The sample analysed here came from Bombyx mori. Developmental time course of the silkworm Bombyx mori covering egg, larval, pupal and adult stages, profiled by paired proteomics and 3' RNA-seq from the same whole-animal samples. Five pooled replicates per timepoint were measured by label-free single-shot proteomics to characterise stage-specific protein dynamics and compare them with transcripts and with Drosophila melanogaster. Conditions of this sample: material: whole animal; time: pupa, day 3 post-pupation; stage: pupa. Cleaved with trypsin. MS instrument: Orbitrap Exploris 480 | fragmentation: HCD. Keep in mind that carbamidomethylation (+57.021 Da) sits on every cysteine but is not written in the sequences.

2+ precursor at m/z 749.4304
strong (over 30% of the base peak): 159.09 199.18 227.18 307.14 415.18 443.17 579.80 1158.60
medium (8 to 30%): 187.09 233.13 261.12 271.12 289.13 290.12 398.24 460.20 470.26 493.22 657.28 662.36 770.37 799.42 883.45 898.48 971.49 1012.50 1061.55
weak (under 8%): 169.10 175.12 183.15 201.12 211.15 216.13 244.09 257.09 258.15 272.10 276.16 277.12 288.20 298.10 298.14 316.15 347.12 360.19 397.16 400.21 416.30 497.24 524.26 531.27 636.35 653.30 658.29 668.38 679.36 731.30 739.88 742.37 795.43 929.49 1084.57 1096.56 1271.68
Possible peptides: {"LLIPYVHCILEK": "high"}
PTMs: only the fixed ones
Chemical formula: C71H116N16O17S
Monoisotopic mass: 1496.8425 Da
Explained intensity: 37%
Protein: Chemosensory protein 5 (692615, Q3LBA3)
Protein positions: 40-51
Species: Bombyx mori
Neutral mass: 1496.846 Da
Ions assigned:
| m/z | ion |
|---|---|
| 276.16 | y(2) |
| 662.36 | y(5) |
| 799.42 | y(6) |
| 400.21 | y(6) 2+ |
| 898.48 | y(7) |
| 1061.55 | y(8) |
| 1158.60 | y(9) |
| 579.80 | y(9) 2+ |
| 1271.68 | y(10) |
| 636.35 | y(10) 2+ |
| 227.18 | b(2) |
| 258.15 | y(2)-H2O |
| 199.18 | a(2) |
| 360.19 | PYV internal |
| 657.28 | PYVHC internal |
| 770.37 | PYVHCI internal |